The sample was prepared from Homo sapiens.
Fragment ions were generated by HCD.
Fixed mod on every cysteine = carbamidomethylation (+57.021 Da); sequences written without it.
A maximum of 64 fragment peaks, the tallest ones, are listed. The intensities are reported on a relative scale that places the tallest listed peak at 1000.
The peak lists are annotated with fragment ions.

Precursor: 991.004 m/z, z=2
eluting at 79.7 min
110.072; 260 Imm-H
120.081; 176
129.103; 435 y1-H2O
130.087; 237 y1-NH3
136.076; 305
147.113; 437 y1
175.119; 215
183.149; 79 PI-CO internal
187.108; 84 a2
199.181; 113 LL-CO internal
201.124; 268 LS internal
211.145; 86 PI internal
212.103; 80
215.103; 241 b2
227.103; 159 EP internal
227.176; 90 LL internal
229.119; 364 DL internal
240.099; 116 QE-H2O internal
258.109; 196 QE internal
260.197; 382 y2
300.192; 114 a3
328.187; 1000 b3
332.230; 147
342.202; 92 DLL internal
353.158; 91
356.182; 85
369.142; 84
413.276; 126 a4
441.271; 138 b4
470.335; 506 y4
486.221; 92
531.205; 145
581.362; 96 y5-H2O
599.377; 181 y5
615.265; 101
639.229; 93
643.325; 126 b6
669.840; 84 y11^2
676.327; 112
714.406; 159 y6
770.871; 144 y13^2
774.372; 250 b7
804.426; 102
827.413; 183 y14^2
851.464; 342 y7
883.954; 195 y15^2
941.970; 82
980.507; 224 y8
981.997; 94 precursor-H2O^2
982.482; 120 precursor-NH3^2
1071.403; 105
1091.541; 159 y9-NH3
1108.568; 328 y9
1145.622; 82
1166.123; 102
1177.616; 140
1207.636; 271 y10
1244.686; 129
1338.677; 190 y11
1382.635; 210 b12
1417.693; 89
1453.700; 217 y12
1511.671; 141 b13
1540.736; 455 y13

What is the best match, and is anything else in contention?
VDLLSDMVQEHDEPILK
Confidence in the match: 0.99

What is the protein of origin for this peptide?
Nucleosome assembly protein 1-like 1 (NAP1L1, P55209), residues 178 to 194.

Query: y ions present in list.
y1, y2, y4, y5, y6, y7, y8, y9, y10, y11, y12, y13, y14 and y15.

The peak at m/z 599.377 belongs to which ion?
The peak at m/z 599.377 is the ion y5, which here means the last 5 residues (EPILK), charge 1+.